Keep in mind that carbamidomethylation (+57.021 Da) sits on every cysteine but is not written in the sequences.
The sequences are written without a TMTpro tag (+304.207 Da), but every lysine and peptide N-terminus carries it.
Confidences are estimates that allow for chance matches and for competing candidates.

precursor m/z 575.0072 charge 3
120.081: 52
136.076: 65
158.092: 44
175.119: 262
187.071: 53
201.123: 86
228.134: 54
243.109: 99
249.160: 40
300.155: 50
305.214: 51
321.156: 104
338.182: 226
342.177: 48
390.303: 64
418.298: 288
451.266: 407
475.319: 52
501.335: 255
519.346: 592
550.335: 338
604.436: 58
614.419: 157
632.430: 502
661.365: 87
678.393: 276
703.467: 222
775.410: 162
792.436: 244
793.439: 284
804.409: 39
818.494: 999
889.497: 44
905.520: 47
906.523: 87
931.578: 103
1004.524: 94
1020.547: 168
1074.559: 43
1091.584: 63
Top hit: LTLADLNQVLYR
Confidence: 99%
Runners-up: -
Modified residues: only the fixed ones
Molecular formula: C72[13C]7H132N18[15N]2O22
Theoretical neutral mass: 1722.0001 Da
Intensity explained: 89%
Backbone bonds with an ion: 11 of 11
Protein: Glycogen debranching enzyme (AGL, A0A9F2NVA4)
Precursor neutral mass: 1722.000 Da
Assigned peaks:
immonium Y	136.076
y1-NH3	158.092
y1	175.119
AD internal	187.071
LN internal	228.134
NQ internal	243.109
LAD internal	300.155
tag ion	305.214
y2-NH3	321.156
y2	338.182
NQV internal	342.177
a1	390.303
b1	418.298
y3	451.266
b2-H2O	501.335
b2	519.346
y4	550.335
a3	604.436
b3-H2O	614.419
b3	632.430
y5-NH3	661.365
y5	678.393
b4	703.467
y6-NH3	775.410
y6	792.436
b5	818.494
y7	905.520
b6	931.578
y8	1020.547
y9-NH3	1074.559
y9	1091.584

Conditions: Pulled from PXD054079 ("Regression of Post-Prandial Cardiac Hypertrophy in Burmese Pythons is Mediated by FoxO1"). Taxon: Python bivittatus. Experimental condition: material: heart ventricle tissue; mixed: pooled feeding timepoints (TMT multiplex). Protein digestion was performed with trypsin. Source instrument: Q Exactive HF-X. Where isotope peaks gave a fragment's charge, it was converted to its singly charged m/z.